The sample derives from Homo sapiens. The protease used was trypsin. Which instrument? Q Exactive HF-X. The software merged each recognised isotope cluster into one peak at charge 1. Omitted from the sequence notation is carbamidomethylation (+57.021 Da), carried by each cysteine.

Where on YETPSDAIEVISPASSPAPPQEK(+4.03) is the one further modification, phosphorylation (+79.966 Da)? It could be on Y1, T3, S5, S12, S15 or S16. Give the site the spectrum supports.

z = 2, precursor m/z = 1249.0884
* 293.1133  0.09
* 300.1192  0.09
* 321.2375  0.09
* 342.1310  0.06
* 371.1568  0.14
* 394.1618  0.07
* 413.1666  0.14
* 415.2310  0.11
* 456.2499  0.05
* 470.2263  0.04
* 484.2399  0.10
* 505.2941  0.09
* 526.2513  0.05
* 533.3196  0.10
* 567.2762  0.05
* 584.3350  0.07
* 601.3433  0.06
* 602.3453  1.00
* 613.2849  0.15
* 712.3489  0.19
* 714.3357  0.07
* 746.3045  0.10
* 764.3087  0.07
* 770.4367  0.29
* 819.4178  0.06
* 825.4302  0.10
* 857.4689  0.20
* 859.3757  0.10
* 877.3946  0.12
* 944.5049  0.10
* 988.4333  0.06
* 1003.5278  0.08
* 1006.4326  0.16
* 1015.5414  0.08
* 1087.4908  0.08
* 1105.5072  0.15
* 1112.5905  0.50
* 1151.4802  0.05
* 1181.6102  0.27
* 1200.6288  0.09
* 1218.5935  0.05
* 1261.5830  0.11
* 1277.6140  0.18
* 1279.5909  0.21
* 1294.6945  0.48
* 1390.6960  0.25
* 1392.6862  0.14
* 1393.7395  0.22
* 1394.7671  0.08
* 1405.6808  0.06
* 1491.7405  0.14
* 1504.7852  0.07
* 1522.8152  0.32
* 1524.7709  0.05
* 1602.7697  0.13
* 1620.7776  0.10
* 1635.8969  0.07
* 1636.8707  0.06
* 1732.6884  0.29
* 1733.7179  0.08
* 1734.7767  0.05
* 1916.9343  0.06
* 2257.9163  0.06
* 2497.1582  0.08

Evidence: y9 at 944.5049, y10 at 1015.5414 and y11 at 1112.5905. Fits S12. Does not fit S15. S12 fits y8 at 857.4689, y9 at 944.5049 and y11 at 1112.5905; the alternative, S16, fails to. When tested against b9 at 1006.4326, b10 at 1105.5072 and y12 at 1279.5909, the placement at S12 holds and the placement at S5 does not. So it is S12: YETPSDAIEVIS(+79.97)PASSPAPPQEK(+4.03).

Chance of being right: 99%
Fragment matches: 505.2941 y4; 602.3453 y5; 770.4367 y7; 857.4689 y8; 944.5049 y9; 1015.5414 y10; 1112.5905 y11; 1279.5909 y12; 1392.6862 y13; 1491.7405 y14; 1620.7776 y15; 293.1133 b2; 394.1618 b3; 764.3087 b7; 877.3946 b8; 1006.4326 b9; 1105.5072 b10; 1218.5935 b11; 584.3350 y5-H2O; 1181.6102 y12-H3PO4; 1261.5830 y12-H2O; 1294.6945 y13-H3PO4; 1522.8152 y15-H3PO4; 1602.7697 y15-H2O; 1635.8969 y16-H3PO4; 1003.5278 y20-H3PO4^2; 746.3045 b7-H2O; 988.4333 b9-H2O; 1087.4908 b10-H2O; 2497.1582 precursor; 300.1192 int. PSD; 371.1568 int. PSDA; 484.2399 int. PSDAI; 613.2849 int. PSDAIE